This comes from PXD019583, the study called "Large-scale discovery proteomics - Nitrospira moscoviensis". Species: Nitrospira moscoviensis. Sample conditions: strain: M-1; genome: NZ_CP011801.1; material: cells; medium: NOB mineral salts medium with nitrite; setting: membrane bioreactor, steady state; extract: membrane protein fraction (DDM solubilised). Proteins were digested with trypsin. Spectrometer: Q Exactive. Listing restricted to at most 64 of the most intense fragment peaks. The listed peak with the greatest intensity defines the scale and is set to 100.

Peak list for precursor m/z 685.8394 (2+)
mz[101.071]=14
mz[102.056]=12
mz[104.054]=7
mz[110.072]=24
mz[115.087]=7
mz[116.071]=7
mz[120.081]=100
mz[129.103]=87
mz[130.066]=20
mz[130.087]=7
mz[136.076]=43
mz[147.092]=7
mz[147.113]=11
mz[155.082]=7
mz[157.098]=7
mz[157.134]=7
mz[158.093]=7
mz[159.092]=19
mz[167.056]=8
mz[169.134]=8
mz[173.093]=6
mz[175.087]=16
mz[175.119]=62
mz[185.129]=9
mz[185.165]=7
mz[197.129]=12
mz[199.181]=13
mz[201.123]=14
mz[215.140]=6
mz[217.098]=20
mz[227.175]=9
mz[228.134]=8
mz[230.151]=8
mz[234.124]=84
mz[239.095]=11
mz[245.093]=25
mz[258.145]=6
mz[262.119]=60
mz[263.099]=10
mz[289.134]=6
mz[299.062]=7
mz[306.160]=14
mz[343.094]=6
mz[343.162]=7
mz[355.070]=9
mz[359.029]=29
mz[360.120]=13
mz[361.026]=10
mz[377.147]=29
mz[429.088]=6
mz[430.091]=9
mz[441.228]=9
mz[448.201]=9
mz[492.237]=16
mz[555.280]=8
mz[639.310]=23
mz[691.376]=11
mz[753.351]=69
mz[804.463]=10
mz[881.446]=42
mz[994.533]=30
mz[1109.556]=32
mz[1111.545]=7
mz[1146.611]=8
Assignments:
* 175.119 = y1 +R
* 306.160 = y2 +M
* 492.237 = y3 +W
* 639.310 = y4 +F
* 753.351 = y5 +N
* 881.446 = y6 +K
* 441.228 = y6²⁺
* 994.533 = y7 +L
* 1109.556 = y8 +D
* 555.280 = y8²⁺
* 262.119 = b2 +NF
* 377.147 = b3 +D
* 158.093 = y1-NH3
* 289.134 = y2-NH3
* 245.093 = b2-NH3
* 360.120 = b3-NH3
* 234.124 = a2
* 448.201 = internal NFW
* 104.054 = Imm-M
* 120.081 = Imm-F
* 159.092 = Imm-W
Interpretation: NFDLKNFWMR, almost certain, 99%
Precursor mass error: +3.0 ppm
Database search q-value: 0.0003
From protein: Alginate export domain-containing protein (NITMOv2_4425, A0A0K2GIM6)
Residues: 71-80
Precursor neutral mass: 1369.664 Da
Order taken from the database: N1-F2